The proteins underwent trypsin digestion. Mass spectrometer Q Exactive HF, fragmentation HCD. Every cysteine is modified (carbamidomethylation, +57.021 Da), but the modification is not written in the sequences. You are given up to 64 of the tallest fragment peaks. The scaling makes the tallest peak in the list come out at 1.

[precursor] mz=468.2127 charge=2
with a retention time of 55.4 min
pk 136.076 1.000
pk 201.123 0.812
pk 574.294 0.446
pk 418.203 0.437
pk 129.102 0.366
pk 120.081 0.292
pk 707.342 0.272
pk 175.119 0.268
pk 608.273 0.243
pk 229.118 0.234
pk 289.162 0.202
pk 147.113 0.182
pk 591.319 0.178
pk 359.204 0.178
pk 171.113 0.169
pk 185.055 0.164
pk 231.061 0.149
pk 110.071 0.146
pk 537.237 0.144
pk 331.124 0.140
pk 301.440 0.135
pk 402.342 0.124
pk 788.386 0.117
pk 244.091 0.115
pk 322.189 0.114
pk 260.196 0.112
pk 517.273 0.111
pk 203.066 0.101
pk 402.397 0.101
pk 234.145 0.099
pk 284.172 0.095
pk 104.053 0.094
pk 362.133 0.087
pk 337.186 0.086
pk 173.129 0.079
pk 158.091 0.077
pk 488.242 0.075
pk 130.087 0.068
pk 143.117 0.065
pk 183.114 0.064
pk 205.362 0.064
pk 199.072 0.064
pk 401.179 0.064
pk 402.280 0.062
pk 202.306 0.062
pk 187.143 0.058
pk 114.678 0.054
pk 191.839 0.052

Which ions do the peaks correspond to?
y(1) 175.119 | y(2) 289.162 | y(3) 418.203 | y(4) 517.273 | y(5) 574.294 | b(2) 199.072 | b(3) 362.133 | y(1)-NH3 158.091 | y(3)-NH3 401.179 | Imm-Y 136.076

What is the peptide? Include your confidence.
(-17.03)-QSYGVENR
Certainty: very strong, 99%

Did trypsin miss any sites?
None.